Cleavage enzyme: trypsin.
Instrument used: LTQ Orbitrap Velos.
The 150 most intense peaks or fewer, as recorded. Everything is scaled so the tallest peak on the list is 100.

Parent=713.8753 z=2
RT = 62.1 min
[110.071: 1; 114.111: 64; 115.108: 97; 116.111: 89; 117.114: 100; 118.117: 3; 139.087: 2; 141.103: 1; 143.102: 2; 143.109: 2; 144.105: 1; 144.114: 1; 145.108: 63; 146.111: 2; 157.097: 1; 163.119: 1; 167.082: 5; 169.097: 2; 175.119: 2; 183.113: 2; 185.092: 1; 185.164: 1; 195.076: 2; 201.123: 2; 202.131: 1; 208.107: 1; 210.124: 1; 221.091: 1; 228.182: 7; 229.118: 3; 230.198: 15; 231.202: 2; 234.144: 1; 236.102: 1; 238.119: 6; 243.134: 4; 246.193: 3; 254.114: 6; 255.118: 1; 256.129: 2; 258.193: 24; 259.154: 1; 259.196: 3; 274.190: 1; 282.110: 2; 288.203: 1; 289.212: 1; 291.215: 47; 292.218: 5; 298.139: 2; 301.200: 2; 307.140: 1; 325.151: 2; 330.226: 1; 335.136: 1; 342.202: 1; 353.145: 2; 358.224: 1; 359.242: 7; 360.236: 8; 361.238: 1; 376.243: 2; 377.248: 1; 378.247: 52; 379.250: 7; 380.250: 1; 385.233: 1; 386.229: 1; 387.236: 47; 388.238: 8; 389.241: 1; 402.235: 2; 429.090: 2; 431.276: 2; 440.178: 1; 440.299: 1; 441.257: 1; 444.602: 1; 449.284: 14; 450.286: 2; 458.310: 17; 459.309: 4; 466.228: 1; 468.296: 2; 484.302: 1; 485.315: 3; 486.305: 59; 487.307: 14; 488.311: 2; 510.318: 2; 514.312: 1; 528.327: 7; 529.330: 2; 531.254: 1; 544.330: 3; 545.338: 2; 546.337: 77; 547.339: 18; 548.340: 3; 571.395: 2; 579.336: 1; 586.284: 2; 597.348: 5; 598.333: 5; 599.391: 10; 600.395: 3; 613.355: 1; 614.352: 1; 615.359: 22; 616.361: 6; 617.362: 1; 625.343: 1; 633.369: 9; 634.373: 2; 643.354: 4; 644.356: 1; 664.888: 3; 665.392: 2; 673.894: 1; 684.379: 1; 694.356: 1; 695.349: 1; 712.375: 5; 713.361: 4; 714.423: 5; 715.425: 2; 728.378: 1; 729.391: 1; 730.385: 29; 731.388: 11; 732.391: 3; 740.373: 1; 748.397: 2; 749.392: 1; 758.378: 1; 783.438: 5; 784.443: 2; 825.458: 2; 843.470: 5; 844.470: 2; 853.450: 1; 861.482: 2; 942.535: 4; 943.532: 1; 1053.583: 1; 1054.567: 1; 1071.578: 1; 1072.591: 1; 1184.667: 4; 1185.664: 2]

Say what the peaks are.
291.22 = y1; 378.25 = y2; 449.28 = y3; 546.34 = y4; 258.19 = b1; 387.24 = b2; 486.31 = b3; 599.39 = b4; 274.19 = y1-NH3; 360.24 = y2-H2O; 431.28 = y3-H2O; 528.33 = y4-H2O; 615.36 = y5-H3PO4; 730.39 = y6-H3PO4; 843.47 = y7-H3PO4; 942.54 = y8-H3PO4; 1071.58 = y9-H3PO4; 468.30 = b3-H2O; 783.44 = b6-H3PO4; 230.20 = a1; 359.24 = a2; 458.31 = a3; 571.40 = a4; 664.89 = prec-H3PO4++; 141.10 = int PA-CO; 169.10 = int PA; 201.12 = int EV-CO; 229.12 = int EV; 238.12 = int PAS-H2O; 256.13 = int PAS; 342.20 = int EVL; 145.11 = intact tag; 114.11 = reporter; 115.11 = reporter; 116.11 = reporter; 117.11 = reporter; 118.12 = reporter isotope; 146.11 = intact tag isotope; 231.20 = a1 isotope; 259.20 = b1 isotope; 292.22 = y1 isotope; 361.24 = y2-H2O isotope; 379.25 = y2 isotope; 380.25 = y2 2nd isotope; 388.24 = b2 isotope; 389.24 = b2 2nd isotope; 450.29 = y3 isotope; 459.31 = a3 isotope; 487.31 = b3 isotope; 488.31 = b3 2nd isotope; 529.33 = y4-H2O isotope; 547.34 = y4 isotope; 548.34 = y4 2nd isotope; 600.40 = b4 isotope; 616.36 = y5-H3PO4 isotope; 617.36 = y5-H3PO4 2nd isotope; 665.39 = prec-H3PO4++ isotope; 731.39 = y6-H3PO4 isotope; 732.39 = y6-H3PO4 2nd isotope; 784.44 = b6-H3PO4 isotope; 844.47 = y7-H3PO4 isotope; 943.53 = y8-H3PO4 isotope

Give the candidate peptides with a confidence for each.
(+144.10)-IEVLDS(+79.97)PASK(+144.10) (near certain, 99%)

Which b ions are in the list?
b1, b2, b3 and b4.